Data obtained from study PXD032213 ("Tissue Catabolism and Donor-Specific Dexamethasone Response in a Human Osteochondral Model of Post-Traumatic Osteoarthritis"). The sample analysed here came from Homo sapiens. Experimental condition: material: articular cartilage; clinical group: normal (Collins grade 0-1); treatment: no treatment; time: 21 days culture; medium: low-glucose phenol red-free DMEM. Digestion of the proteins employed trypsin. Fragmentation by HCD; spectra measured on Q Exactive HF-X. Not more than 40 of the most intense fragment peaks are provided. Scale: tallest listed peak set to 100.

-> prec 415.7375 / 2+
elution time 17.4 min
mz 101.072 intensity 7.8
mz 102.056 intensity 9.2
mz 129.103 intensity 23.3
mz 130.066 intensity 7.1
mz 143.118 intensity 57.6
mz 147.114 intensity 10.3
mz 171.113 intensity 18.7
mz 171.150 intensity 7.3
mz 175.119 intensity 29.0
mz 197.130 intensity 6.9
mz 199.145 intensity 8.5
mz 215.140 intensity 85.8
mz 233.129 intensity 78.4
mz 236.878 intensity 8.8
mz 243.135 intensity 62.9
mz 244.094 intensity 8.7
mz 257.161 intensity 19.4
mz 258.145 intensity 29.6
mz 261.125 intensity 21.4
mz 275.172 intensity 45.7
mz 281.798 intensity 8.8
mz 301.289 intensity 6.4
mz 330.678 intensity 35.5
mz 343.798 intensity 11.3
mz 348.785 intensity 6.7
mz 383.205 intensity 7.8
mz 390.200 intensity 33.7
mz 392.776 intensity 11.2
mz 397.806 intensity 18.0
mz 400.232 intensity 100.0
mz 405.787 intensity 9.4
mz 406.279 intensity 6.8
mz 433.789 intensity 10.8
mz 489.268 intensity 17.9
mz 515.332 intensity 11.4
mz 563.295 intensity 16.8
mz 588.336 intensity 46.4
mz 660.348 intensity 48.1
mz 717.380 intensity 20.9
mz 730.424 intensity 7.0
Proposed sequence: LEVVDQK (almost certain)
Formula: C36H63N9O13
Calculated monoisotopic mass: 829.4545 Da
Cleavages seen: 6 of 6
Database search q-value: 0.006
Protein match: Growth/differentiation factor 10 (GDF10, P55107)
Position in protein: 106-112
Precursor neutral mass: 829.460 Da
Order not fixed by the main ion series: none
Assignments: 101.072 is immonium Q | 102.056 is immonium E | 129.103 is y1-H2O | 147.114 is y1 | 215.140 is a2 | 243.135 is b2 | 257.161 is y2-H2O | 258.145 is y2-NH3 | 275.172 is y2 | 390.200 is y3 | 489.268 is y4 | 588.336 is y5 | 717.380 is y6